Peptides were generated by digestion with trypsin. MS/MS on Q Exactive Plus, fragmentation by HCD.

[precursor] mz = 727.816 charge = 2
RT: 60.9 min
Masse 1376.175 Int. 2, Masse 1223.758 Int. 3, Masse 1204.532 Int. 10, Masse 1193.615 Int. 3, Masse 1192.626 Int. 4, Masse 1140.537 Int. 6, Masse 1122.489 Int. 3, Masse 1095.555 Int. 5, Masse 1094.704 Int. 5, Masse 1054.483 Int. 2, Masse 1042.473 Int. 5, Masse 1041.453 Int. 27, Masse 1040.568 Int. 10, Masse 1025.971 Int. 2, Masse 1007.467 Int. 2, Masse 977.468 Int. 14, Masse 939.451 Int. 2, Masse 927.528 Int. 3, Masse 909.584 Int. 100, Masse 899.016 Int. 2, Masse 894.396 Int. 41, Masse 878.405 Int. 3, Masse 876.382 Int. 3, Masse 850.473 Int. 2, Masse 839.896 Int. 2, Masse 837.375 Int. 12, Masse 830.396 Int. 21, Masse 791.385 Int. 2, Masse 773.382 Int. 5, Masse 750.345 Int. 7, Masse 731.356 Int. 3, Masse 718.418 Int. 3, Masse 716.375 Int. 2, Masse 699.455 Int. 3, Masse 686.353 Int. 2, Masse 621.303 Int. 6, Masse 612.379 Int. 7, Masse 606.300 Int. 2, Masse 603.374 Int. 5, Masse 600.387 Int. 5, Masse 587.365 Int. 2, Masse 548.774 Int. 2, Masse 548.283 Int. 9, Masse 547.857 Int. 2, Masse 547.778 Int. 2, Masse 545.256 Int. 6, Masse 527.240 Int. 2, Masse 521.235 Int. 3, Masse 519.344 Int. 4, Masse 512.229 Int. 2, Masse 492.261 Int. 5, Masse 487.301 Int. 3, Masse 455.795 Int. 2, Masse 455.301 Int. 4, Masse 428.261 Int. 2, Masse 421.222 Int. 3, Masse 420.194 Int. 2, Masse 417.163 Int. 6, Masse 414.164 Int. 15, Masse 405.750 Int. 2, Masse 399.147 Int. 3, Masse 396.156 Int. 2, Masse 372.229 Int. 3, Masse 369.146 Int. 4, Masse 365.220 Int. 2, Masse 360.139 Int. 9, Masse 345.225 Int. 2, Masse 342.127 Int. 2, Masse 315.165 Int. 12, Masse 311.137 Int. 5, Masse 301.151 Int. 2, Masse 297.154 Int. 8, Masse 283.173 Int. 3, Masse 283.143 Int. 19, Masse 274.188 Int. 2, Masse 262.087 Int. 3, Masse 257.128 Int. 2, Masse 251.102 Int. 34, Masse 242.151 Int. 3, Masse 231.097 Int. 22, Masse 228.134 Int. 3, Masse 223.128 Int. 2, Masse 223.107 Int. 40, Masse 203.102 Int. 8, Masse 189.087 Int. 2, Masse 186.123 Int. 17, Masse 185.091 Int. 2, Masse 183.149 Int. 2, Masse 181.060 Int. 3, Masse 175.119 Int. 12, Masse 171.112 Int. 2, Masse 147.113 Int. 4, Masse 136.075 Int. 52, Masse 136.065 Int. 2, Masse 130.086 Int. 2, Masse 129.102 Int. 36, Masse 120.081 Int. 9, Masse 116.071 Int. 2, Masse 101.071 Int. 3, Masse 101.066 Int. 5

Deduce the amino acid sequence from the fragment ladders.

Neutral mass 1453.617 Da (precursor m/z 727.816, 2+).

y ions read from the C-terminal end; the starting point is water plus a proton (19.018):
y1 175.119: +156.101 = R
y2 274.188: +99.069 = V
y3 421.222: +147.034 = M(+15.99)
y4 492.261: +71.039 = A
y5 621.303: +129.042 = E
y6 750.345: +129.042 = E
y7 837.375: +87.030 = S
y8 894.396: +57.021 = G
y9 1041.453: +147.057 = F
y10 1204.532: +163.079 = Y
From the final y ion to the whole peptide (MH+): 250.09 = a gap that may be S + Y (this step gives no order)

The b ladder begins at 1.007 (a proton) and is read from the N-terminus:
b2 251.102: +250.095 = a gap that may be S + Y (this step gives no order)
b3 414.164: +163.062 = Y

These steps get as far as <250.095>YFGSEEAM[Oxidation]VR, leaving the gaps open.

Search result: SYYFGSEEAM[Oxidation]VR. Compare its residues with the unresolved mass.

SY weighs 250.095, for the gap of 250.095.
The peptide's calculated mass is 1453.618 Da.

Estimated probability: 99%
Peak assignments: 120.081 imm. F, 136.075 imm. Y, 175.119 y1, 223.107 a2, 251.102 b2, 274.188 y2, 396.156 b3-H2O, 414.164 b3, 417.163 internal SEEA, 421.222 y3, 428.261 y4-CH4SO, 492.261 y4, 512.229 y9-H2O^2, 521.235 y9^2, 621.303 y5, 750.345 y6, 773.382 y7-CH4SO, 830.396 y8-CH4SO, 837.375 y7, 876.382 y8-H2O, 894.396 y8, 977.468 y9-CH4SO, 1041.453 y9, 1140.537 y10-CH4SO, 1204.532 y10